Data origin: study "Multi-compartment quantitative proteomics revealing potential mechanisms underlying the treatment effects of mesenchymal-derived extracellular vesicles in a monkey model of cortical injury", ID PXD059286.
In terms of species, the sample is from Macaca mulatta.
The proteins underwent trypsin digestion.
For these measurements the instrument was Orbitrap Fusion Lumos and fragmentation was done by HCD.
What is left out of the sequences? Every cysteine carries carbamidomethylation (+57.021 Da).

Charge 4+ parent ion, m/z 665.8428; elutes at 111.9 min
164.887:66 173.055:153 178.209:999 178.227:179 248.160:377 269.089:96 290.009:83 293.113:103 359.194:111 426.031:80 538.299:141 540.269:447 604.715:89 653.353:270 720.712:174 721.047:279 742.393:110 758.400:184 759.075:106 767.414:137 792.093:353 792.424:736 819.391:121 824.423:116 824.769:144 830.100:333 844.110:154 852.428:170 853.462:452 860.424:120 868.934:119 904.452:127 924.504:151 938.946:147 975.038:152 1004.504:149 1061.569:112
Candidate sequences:
1. DGNTLTYYRRPWNVASLIYETK - 0.90
Mods: none
Monoisotopic mass: 2659.3395 Da
Share of listed intensity explained: 64%
Source protein: Complement component C9 (C9, F7GRY2)
Residues: 186-207
Protein's organism: Macaca mulatta
What each peak is:
173.06: b2
248.16: y2
269.09: b3-18
293.11: int(YE)
359.19: y3-18
540.27: y4
653.35: y5
720.71: y17(3+)
721.05: y17(3+) isotope
758.40: y18(3+)
792.09: y19(3+)
792.42: y19(3+) isotope
819.39: b13(2+)
830.10: y20(3+)
853.46: y7
860.42: b14-17(2+)
868.93: b14(2+)
904.45: b15(2+)
924.50: y8
938.95: b16-18(2+)
1004.50: b17(2+)